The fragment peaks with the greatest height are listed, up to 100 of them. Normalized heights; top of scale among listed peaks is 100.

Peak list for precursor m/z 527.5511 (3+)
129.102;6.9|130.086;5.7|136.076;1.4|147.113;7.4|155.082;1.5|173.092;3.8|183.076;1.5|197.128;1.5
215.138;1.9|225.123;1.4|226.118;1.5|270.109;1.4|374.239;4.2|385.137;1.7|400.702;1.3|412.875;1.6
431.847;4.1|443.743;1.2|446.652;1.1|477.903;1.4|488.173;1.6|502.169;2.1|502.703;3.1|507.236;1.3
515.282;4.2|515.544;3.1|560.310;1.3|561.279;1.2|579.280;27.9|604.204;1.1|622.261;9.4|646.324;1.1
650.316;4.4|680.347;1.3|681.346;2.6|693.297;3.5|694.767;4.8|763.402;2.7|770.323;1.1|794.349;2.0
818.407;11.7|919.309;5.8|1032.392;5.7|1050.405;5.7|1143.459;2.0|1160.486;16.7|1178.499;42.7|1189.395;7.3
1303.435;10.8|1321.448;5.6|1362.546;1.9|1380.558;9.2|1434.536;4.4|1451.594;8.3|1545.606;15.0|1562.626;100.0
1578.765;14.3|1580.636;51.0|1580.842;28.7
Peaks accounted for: 147.113 -> y1 | 374.239 -> y4 | 1178.499 -> y11 | 431.847 -> y12^3 | 1380.558 -> y13 | 1451.594 -> y14 | 1321.448 -> b13 | 1434.536 -> b14 | 129.102 -> y1-18 | 130.086 -> y1-17 | 1160.486 -> y11-18 | 1362.546 -> y13-18 | 183.076 -> b2-18 | 270.109 -> b3-18 | 385.137 -> b4-18 | 1189.395 -> b11-18 | 1303.435 -> b13-18 | 173.092 -> a2 | 1580.636 -> precursor
Peptide: EASDPQPEEADGGLK with a calcium ion in place of two protons (+37.947 Da); the site is not settled
Reliability: 90%
Protein match: F-actin-capping protein subunit alpha-1 (CAPZA1, P52907) | Location: 104-118 | Taxon: Homo sapiens | Precursor neutral mass: 1579.631 Da

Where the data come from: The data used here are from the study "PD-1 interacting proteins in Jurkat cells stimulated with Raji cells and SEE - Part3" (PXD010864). Sampled organism(s): Homo sapiens. Sample conditions: strain: Jurkat T cells with Raji B cells; material: cell lysate; extract: Strep-Tactin affinity purification of PD-1 complexes. The digesting enzyme was trypsin. The measurements were made on Orbitrap Fusion Lumos. Multiply charged fragments may be listed at their singly charged m/z, since the data were charge-deconvoluted.